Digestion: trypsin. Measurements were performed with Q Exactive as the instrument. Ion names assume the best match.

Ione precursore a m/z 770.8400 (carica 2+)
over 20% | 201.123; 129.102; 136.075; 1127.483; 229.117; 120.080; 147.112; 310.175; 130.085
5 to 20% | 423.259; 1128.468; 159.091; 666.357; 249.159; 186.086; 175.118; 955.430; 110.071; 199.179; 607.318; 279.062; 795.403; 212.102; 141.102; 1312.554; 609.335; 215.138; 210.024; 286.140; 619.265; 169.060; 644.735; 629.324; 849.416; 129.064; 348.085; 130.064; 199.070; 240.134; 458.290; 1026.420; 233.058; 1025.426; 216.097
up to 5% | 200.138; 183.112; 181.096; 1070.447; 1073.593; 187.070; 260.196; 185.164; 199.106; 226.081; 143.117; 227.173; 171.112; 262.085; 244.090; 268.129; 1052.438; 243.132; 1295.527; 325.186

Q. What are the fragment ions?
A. [(147.112, "y1"), (310.175, "y2"), (423.259, "y3"), (609.335, "y4"), (666.357, "y5"), (795.403, "y6"), (955.430, "y7"), (1070.447, "y8"), (1127.483, "y9"), (1312.554, "y11"), (229.117, "b2"), (286.140, "b3"), (129.102, "y1-H2O"), (130.085, "y1-NH3"), (1052.438, "y8-H2O"), (619.265, "y10-H2O^2"), (1295.527, "y11-NH3"), (268.129, "b3-H2O"), (201.123, "a2"), (143.117, "internal LG-CO"), (169.060, "internal EG-H2O"), (171.112, "internal LG"), (186.086, "internal GQ"), (187.070, "internal EG"), (136.075, "imm. Y"), (159.091, "imm. W")]

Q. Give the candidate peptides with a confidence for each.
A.
* DLGQGDC[Carbamidomethyl]EGWLYK, probability 0.99

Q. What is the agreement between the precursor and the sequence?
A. That is an error of -0.6 ppm, since the calculated m/z is 770.8405.

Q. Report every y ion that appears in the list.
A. y1, y2, y3, y4, y5, y6, y7, y8, y9 and y11.